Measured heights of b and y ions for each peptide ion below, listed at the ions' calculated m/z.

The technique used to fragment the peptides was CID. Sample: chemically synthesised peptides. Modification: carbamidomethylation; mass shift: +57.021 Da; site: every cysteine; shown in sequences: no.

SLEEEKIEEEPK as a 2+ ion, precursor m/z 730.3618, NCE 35
  244.166 / 0.599 (y2)
  330.166 / 0.078 (b3)
  373.208 / 0.192 (y3)
  415.219 / 0.002 (b7++)
  436.740 / 0.027 (y7++)
  459.209 / 0.111 (b4)
  479.740 / 0.003 (b8++)
  501.261 / 0.078 (y8++)
  502.251 / 0.396 (y4)
  544.261 / 0.014 (b9++)
  565.782 / 0.154 (y9++)
  588.251 / 0.165 (b5)
  608.783 / 0.009 (b10++)
  630.304 / 0.974 (y10++)
  631.293 / 0.662 (y5)
  657.309 / 0.017 (b11++)
  686.846 / 0.148 (y11++)
  716.346 / 0.094 (b6)
  744.377 / 0.641 (y6)
  829.430 / 0.430 (b7)
  872.472 / 0.695 (y7)
  958.473 / 0.486 (b8)
  1001.515 / 0.599 (y8)
  1087.515 / 0.611 (b9)
  1130.558 / 0.468 (y9)
  1216.558 / 1.000 (b10)
  1259.600 / 0.361 (y10)
  1313.611 / 0.012 (b11)
  1372.684 / 0.001 (y11)

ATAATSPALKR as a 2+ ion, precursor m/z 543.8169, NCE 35
  173.092 / 0.036 (b2)
  175.119 / 0.050 (y1)
  244.129 / 0.103 (b3)
  292.698 / 0.038 (y5++)
  303.214 / 0.049 (y2)
  315.166 / 0.104 (b4)
  336.214 / 0.039 (y6++)
  386.737 / 0.107 (y7++)
  416.214 / 0.084 (b5)
  416.298 / 0.084 (y3)
  422.256 / 0.302 (y8++)
  456.761 / 0.004 (b10++)
  457.775 / 1.000 (y9++)
  487.335 / 0.046 (y4)
  503.246 / 0.052 (b6)
  508.298 / 0.274 (y10++)
  584.388 / 0.739 (y5)
  600.299 / 0.003 (b7)
  671.336 / 0.716 (b8)
  671.420 / 0.716 (y6)
  772.468 / 0.857 (y7)
  784.420 / 0.019 (b9)
  843.505 / 0.257 (y8)
  912.515 / 0.019 (b10)
  914.542 / 0.226 (y9)
  1015.589 / 0.001 (y10)

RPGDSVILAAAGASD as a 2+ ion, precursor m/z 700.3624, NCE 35
  221.077 / 0.049 (y2)
  254.161 / 0.008 (b2)
  292.114 / 0.017 (y3)
  311.183 / 0.002 (b3)
  349.135 / 0.053 (y4)
  363.201 / 0.001 (b7++)
  419.743 / 0.004 (b8++)
  420.173 / 0.150 (y5)
  426.210 / 0.021 (b4)
  455.261 / 0.041 (b9++)
  491.210 / 0.266 (y6)
  513.242 / 0.012 (b5)
  526.298 / 0.148 (b11++)
  554.809 / 0.659 (b12++)
  562.247 / 0.124 (y7)
  590.328 / 1.000 (b13++)
  612.310 / 0.072 (b6)
  633.844 / 0.550 (b14++)
  675.331 / 0.123 (y8)
  725.394 / 0.153 (b7)
  788.415 / 0.040 (y9)
  838.478 / 0.210 (b8)
  887.483 / 0.005 (y10)
  909.515 / 0.338 (b9)
  974.515 / 0.007 (y11)
  980.552 / 0.364 (b10)
  1051.589 / 0.295 (b11)
  1089.542 / 0.001 (y12)
  1108.611 / 0.087 (b12)
  1146.564 / 0.009 (y13)
  1179.648 / 0.096 (b13)
  1243.616 / 0.001 (y14)

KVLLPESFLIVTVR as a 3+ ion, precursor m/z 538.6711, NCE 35
  175.119 / 0.022 (y1)
  228.171 / 0.007 (b2)
  237.655 / 0.020 (y4++)
  274.187 / 0.206 (y2)
  276.199 / 0.003 (b5++)
  294.197 / 0.131 (y5++)
  341.255 / 0.047 (b3)
  350.739 / 0.069 (y6++)
  375.235 / 0.504 (y3)
  384.237 / 0.016 (b7++)
  424.274 / 0.031 (y7++)
  454.339 / 0.771 (b4)
  457.771 / 0.080 (b8++)
  467.790 / 0.024 (y8++)
  474.303 / 1.000 (y4)
  514.313 / 0.461 (b9++)
  532.311 / 0.004 (y9++)
  551.392 / 0.001 (b5)
  570.855 / 0.612 (b10++)
  580.837 / 0.099 (y10++)
  587.388 / 0.758 (y5)
  620.389 / 0.353 (b11++)
  637.379 / 0.015 (y11++)
  670.913 / 0.296 (b12++)
  680.434 / 0.038 (b6)
  693.921 / 0.003 (y12++)
  700.472 / 0.162 (y6)
  720.447 / 0.031 (b13++)
  743.456 / 0.016 (y13++)
  767.466 / 0.041 (b7)
  847.540 / 0.014 (y7)
  914.535 / 0.112 (b8)
  934.572 / 0.008 (y8)
  1027.619 / 0.133 (b9)
  1063.615 / 0.001 (y9)
  1140.703 / 0.019 (b10)
  1160.667 / 0.001 (y10)
  1273.751 / 0.001 (y11)

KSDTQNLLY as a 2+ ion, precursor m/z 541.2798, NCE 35
  182.081 / 0.354 (y1)
  216.134 / 0.004 (b2)
  280.637 / 0.001 (b5++)
  295.165 / 0.262 (y2)
  331.161 / 0.008 (b3)
  337.659 / 0.010 (b6++)
  394.201 / 0.200 (b7++)
  408.249 / 0.022 (y3)
  432.209 / 0.021 (b4)
  450.743 / 0.571 (b8++)
  522.292 / 0.047 (y4)
  560.267 / 0.052 (b5)
  650.351 / 0.012 (y5)
  674.310 / 0.062 (b6)
  751.398 / 0.009 (y6)
  787.394 / 0.600 (b7)
  866.425 / 0.006 (y7)
  900.479 / 1.000 (b8)
  953.457 / 0.001 (y8)

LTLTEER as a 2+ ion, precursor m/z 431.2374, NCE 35
  175.119 / 0.018 (y1)
  215.139 / 0.312 (b2)
  304.162 / 0.085 (y2)
  324.172 / 0.088 (y5++)
  328.223 / 0.009 (b3)
  374.695 / 0.021 (y6++)
  534.252 / 0.329 (y4)
  558.313 / 0.019 (b5)
  647.336 / 1.000 (y5)
  687.356 / 0.006 (b6)
  748.384 / 0.099 (y6)

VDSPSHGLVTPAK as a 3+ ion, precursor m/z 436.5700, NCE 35
  147.113 / 0.002 (y1)
  158.105 / 0.001 (y3++)
  208.629 / 0.008 (y4++)
  215.103 / 0.194 (b2)
  218.150 / 0.001 (y2)
  258.163 / 0.013 (y5++)
  302.135 / 0.020 (b3)
  312.143 / 0.005 (b6++)
  314.705 / 0.002 (y6++)
  315.203 / 0.021 (y3)
  340.654 / 0.001 (b7++)
  343.216 / 0.002 (y7++)
  397.196 / 0.014 (b8++)
  399.187 / 0.002 (b4)
  411.745 / 0.022 (y8++)
  416.250 / 0.043 (y4)
  446.730 / 0.004 (b9++)
  455.261 / 0.028 (y9++)
  486.219 / 0.001 (b5)
  497.254 / 0.003 (b10++)
  503.788 / 0.089 (y10++)
  515.319 / 0.046 (y5)
  545.780 / 0.014 (b11++)
  547.304 / 1.000 (y11++)
  581.299 / 0.004 (b12++)
  604.817 / 0.350 (y12++)
  623.278 / 0.001 (b6)
  628.403 / 0.003 (y6)
  685.424 / 0.012 (y7)
  793.384 / 0.001 (b8)
  822.483 / 0.002 (y8)
  892.452 / 0.001 (b9)
  909.515 / 0.001 (y9)
  993.500 / 0.001 (b10)

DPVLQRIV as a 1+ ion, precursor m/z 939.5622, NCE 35
  312.155 / 0.001 (b3)
  387.271 / 0.001 (y3)
  425.239 / 0.002 (b4)
  515.330 / 0.002 (y4)
  553.298 / 0.002 (b5)
  628.414 / 0.003 (y5)
  709.399 / 0.015 (b6)
  727.482 / 0.012 (y6)
  822.483 / 0.018 (b7)
  824.535 / 1.000 (y7)

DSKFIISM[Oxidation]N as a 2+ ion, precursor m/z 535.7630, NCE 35
  203.066 / 0.012 (b2)
  280.096 / 0.046 (y2)
  296.160 / 0.007 (b5++)
  331.161 / 0.051 (b3)
  352.703 / 0.006 (b6++)
  367.128 / 0.657 (y3)
  396.219 / 0.007 (b7++)
  434.733 / 0.014 (y7++)
  469.736 / 0.061 (b8++)
  478.230 / 0.103 (b4)
  478.250 / 0.103 (y8++)
  480.212 / 0.429 (y4)
  591.314 / 0.479 (b5)
  704.398 / 1.000 (b6)
  740.365 / 0.178 (y6)
  791.430 / 0.074 (b7)
  868.460 / 0.034 (y7)
  938.465 / 0.098 (b8)
  955.492 / 0.002 (y8)

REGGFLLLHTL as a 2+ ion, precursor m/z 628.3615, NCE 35
  233.150 / 0.027 (y2)
  286.151 / 0.008 (b2)
  330.677 / 0.001 (b6++)
  343.172 / 0.004 (b3)
  355.234 / 0.001 (y6++)
  370.208 / 0.125 (y3)
  387.219 / 0.021 (b7++)
  400.194 / 0.004 (b4)
  443.761 / 0.013 (b8++)
  457.279 / 0.002 (y8++)
  483.293 / 0.040 (y4)
  512.290 / 0.651 (b9++)
  547.262 / 0.021 (b5)
  550.311 / 0.003 (y10++)
  562.814 / 1.000 (b10++)
  596.377 / 0.070 (y5)
  660.346 / 0.064 (b6)
  709.461 / 0.007 (y6)
  773.430 / 0.243 (b7)
  856.529 / 0.004 (y7)
  886.515 / 0.771 (b8)
  913.551 / 0.003 (y8)
  970.572 / 0.006 (y9)
  1023.573 / 0.064 (b9)
  1099.615 / 0.004 (y10)
  1124.621 / 0.003 (b10)

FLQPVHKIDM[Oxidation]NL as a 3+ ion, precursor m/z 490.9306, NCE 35
  246.145 / 0.012 (y2)
  261.160 / 0.359 (b2)
  375.197 / 0.006 (y6++)
  389.218 / 0.100 (b3)
  393.180 / 0.040 (y3)
  425.750 / 0.015 (b7++)
  443.726 / 0.035 (y7++)
  482.292 / 0.056 (b8++)
  493.260 / 0.005 (y8++)
  508.207 / 0.012 (y4)
  539.806 / 0.051 (b9++)
  541.787 / 0.612 (y9++)
  585.340 / 0.013 (b5)
  605.816 / 1.000 (y10++)
  613.324 / 0.056 (b10++)
  621.291 / 0.012 (y5)
  662.358 / 0.476 (y11++)
  670.345 / 0.249 (b11++)
  722.398 / 0.006 (b6)
  749.386 / 0.017 (y6)
  850.493 / 0.006 (b7)
  886.445 / 0.013 (y7)
  963.577 / 0.001 (b8)
  985.514 / 0.002 (y8)
  1078.604 / 0.001 (b9)
  1082.566 / 0.009 (y9)